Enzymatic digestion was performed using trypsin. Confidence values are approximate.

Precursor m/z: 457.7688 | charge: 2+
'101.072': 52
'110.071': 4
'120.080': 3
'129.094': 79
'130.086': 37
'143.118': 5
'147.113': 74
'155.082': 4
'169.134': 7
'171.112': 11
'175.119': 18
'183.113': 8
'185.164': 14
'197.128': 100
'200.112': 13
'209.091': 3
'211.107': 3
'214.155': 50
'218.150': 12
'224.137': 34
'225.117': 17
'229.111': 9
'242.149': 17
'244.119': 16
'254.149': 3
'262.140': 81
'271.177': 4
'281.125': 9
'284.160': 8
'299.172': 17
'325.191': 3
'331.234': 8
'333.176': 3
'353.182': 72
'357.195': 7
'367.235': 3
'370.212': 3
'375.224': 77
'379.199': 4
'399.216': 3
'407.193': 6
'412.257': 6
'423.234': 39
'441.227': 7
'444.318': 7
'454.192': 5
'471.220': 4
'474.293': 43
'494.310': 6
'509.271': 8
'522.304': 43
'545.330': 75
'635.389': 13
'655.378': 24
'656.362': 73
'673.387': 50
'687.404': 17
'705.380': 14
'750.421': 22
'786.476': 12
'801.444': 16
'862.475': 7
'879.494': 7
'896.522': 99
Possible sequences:
#1 QLQAVLDK (confidence 0.99)
Mods: none; Elemental formula: C40H71N11O13; Calculated monoisotopic mass: 913.5233 Da; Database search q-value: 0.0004; Observed mass: 913.523 Da; Order not shown by the fragments: none
Labelled peaks: 147.113 y1, 262.140 y2, 375.224 y3, 474.293 y4, 545.330 y5, 673.387 y6, 786.476 y7, 242.149 b2, 370.212 b3, 130.086 y1-NH3, 655.378 y6-H2O, 656.362 y6-NH3, 224.137 b2-H2O, 353.182 b3-NH3, 423.234 b4-H2O, 522.304 b5-H2O, 635.389 b6-H2O, 750.421 b7-H2O, 101.072 a1, 214.155 a2, 143.118 internal-AV-CO, 171.112 internal-AV, 299.172 internal-QAV, 412.257 internal-LQAV
Another precursor seems to contribute: LNNELLAK, 2+, precursor 457.77. Ions: 218.150 y2, 331.234 y3, 444.318 y4, 471.220 b4, 687.404 y6, 801.444 y7